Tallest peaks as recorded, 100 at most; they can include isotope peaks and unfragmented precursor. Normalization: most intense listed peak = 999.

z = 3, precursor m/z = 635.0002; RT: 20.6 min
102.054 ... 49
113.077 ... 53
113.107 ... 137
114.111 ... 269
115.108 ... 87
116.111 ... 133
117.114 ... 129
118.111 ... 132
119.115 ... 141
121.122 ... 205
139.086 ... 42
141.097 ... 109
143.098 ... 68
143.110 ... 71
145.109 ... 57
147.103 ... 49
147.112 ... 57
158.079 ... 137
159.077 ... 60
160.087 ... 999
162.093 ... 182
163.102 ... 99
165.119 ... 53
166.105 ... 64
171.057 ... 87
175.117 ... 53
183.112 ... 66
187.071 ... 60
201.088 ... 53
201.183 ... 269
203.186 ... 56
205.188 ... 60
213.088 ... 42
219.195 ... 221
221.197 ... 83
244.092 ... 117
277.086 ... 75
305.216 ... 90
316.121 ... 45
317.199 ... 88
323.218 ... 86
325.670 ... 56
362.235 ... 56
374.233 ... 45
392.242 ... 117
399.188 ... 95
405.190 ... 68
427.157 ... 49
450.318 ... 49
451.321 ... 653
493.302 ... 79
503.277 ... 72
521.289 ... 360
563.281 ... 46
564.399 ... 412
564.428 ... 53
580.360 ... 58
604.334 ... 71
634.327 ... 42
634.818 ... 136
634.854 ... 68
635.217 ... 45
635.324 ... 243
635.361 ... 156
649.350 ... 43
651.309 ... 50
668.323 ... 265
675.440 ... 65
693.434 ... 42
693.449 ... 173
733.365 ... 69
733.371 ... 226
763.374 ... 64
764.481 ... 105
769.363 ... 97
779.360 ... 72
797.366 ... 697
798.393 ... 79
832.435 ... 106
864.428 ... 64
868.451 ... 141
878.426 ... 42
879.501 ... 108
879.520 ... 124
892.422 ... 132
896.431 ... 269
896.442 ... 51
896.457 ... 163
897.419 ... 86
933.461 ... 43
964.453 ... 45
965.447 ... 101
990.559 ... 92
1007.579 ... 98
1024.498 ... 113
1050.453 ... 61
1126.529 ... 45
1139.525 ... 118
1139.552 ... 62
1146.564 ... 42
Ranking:
  [iTRAQ8plex]-SEM[Oxidation]EVQDAELK[iTRAQ8plex] (prob. 99%)
Chemical formula: C66[13C]14H135N19[15N]2O29S | Precursor error: -4.1 ppm | Matched intensity: 45% | Bond coverage: 10 of 10 | Protein's organism: Mus musculus | Neutral mass: 1901.979 Da
Identified fragments: 451.321 y1, 564.399 y2, 693.449 y3, 764.481 y4, 879.501 y5, 1007.579 y6, 392.242 b1, 521.289 b2, 668.323 b3, 797.366 b4, 896.431 b5, 1024.498 b6, 1139.525 b7, 675.440 y3-H2O, 374.233 y4-NH3²⁺, 990.559 y6-NH3, 503.277 b2-H2O, 733.365 b4-CH4SO, 779.360 b4-H2O, 832.435 b5-CH4SO, 878.426 b5-H2O, 1146.564 b8-CH4SO, 493.302 a2, 102.054 imm E, 113.107 reporter ion, 114.111 reporter ion, 115.108 reporter ion, 116.111 reporter ion, 117.114 reporter ion, 118.111 reporter ion, 119.115 reporter ion, 121.122 reporter ion

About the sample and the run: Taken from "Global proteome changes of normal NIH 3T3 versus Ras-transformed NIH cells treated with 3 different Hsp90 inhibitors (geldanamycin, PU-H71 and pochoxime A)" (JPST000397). Derived from Mus musculus. The sample: material: cultured fibroblast cells; time: 24 h treatment; medium: DMEM with 10% fetal bovine serum; mixed in run: normal NIH-3T3 and Ras-transformed NIH-3T3 cells treated with vehicle (DMSO), geldanamycin, PU-H71 or pochoxime A. Protease for the digest: trypsin. MS used: TripleTOF 5600.